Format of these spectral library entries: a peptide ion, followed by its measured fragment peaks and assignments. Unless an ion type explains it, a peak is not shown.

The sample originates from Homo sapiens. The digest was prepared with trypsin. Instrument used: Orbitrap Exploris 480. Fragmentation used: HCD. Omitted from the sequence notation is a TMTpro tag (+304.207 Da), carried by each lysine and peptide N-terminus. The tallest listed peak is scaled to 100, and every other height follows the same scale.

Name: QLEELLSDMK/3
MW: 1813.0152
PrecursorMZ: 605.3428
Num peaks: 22
203.067 3 internal SD
215.139 4 internal LE-CO
241.082 5 internal EE-H2O
243.134 5 internal LE
259.093 7 internal EE
305.215 15 tag ion
405.278 4 a(1)+
433.273 42 b(1)+
451.320 65 y(1)+
518.363 4 a(2)+
529.331 3 b(2)-NH3+
546.357 34 b(2)+
582.360 24 y(2)+
647.403 5 a(3)+
675.399 40 b(3)+
697.387 12 y(3)+
776.448 11 a(4)+
784.419 21 y(4)+
804.442 100 b(4)+
889.531 6 a(5)+
897.504 4 y(5)+
917.526 23 b(5)+
ID confidence: 99%